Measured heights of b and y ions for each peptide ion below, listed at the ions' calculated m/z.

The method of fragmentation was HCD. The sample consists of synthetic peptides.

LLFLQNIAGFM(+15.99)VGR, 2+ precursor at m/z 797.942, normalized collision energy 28
    175.12:5 [y1]
    227.18:42 [b2]
    232.14:16 [y2]
    331.21:8 [y3]
    374.24:58 [b3]
    478.24:12 [y4]
    487.33:10 [b4]
    554.78:7 [y10^2+]
    611.32:6 [y11^2+]
    615.39:8 [b5]
    625.31:8 [y5]
    682.33:57 [y6]
    684.86:11 [y12^2+]
    729.43:12 [b6]
    741.40:2 [y13^2+]
    753.37:100 [y7]
    842.51:12 [b7]
    866.46:27 [y8]
    913.55:5 [b8]
    970.57:2 [b9]
    980.50:54 [y9]
    1108.56:45 [y10]
    1221.64:22 [y11]
    1368.71:10 [y12]

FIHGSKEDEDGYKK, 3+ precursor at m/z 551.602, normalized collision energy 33
    147.11:28 [y1]
    248.15:1 [y4^2+]
    261.16:9 [b2]
    275.21:8 [y2]
    305.66:2 [y5^2+]
    370.18:3 [y6^2+]
    398.22:23 [b3]
    400.21:2 [b7^2+]
    427.70:2 [y7^2+]
    438.27:3 [y3]
    455.24:2 [b4]
    457.72:8 [b8^2+]
    492.22:2 [y8^2+]
    495.29:27 [y4]
    522.24:3 [b9^2+]
    542.27:3 [b5]
    556.27:5 [y9^2+]
    579.76:7 [b10^2+]
    599.78:4 [y10^2+]
    608.27:1 [b11^2+]
    610.32:21 [y5]
    628.29:50 [y11^2+]
    670.37:2 [b6]
    689.80:3 [b12^2+]
    696.82:100 [y12^2+]
    739.36:12 [y6]
    753.37:4 [y13^2+]
    753.85:7 [b13^2+]
    799.41:1 [b7]
    854.39:10 [y7]
    914.44:2 [b8]
    983.43:6 [y8]
    1043.48:2 [b9]
    1111.53:2 [y9]
    1198.56:3 [y10]
    1215.53:2 [b11]
    1255.58:4 [y11]
    1378.59:2 [b12]

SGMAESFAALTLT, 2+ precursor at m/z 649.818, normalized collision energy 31
    120.07:5 [y1]
    145.06:12 [b2]
    233.15:9 [y2]
    276.10:100 [b3]
    347.14:35 [b4]
    447.28:4 [y4]
    476.18:14 [b5]
    563.21:7 [b6]
    781.32:11 [b8]
    852.36:13 [b9]
    965.44:3 [b10]

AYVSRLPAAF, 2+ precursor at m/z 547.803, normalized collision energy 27
    166.09:64 [y1]
    235.11:61 [b2]
    237.12:29 [y2]
    289.16:3 [b5^2+]
    308.16:1 [y3]
    334.18:8 [b3]
    345.70:2 [b6^2+]
    381.22:1 [y7^2+]
    394.23:6 [b7^2+]
    405.21:22 [y4]
    421.21:1 [b4]
    429.75:12 [b8^2+]
    430.75:7 [y8^2+]
    465.26:13 [b9^2+]
    512.28:3 [y9^2+]
    518.30:6 [y5]
    577.31:13 [b5]
    674.40:7 [y6]
    690.39:32 [b6]
    761.43:70 [y7]
    787.45:3 [b7]
    858.48:51 [b8]
    860.50:100 [y8]
    929.52:55 [b9]
    1023.56:2 [y9]